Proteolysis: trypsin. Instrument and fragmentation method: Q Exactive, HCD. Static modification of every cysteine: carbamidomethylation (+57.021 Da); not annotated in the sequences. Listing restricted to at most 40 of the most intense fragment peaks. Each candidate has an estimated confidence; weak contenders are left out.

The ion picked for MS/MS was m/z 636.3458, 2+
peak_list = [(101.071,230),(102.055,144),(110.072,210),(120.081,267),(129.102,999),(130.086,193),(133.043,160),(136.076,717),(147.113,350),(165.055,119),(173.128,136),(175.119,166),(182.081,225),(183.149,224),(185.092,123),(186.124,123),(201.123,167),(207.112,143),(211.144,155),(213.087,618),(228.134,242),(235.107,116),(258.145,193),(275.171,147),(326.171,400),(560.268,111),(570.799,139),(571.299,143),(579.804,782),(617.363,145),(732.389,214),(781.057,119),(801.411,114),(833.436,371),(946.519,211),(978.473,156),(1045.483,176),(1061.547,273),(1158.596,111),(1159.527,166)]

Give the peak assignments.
{"y1": 147.113, "y2": 275.171, "y6": 617.363, "y7": 732.389, "y8": 833.436, "y9": 946.519, "y10": 1061.547, "y11": 1158.596, "y11 2+": 579.804, "b2": 211.144, "b3": 326.171, "y1-H2O": 129.102, "y1-NH3": 130.086, "y2-NH3": 258.145, "y11-H2O 2+": 570.799, "a2": 183.149, "int. PD-CO": 185.092, "int. PD": 213.087, "int. VQ": 228.134, "imm. Q": 101.071, "y11-H2O 2+ iso1": 571.299}

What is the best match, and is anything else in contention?
IPDLTDTAAVQK
Match probability: 0.99
Could also be: -

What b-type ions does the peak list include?
b2 and b3.

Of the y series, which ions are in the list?
y1, y2, y6, y7, y8, y9, y10 and y11.

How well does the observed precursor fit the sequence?
The m/z should be 636.3457 in theory, so the error is +0.1 ppm.

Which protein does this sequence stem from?
Mitochondrial import receptor subunit TOM20 homolog (NEMVEDRAFT_v1g83121, A7RJB2), residues 58 to 69; number of other genes with the same peptide: 1.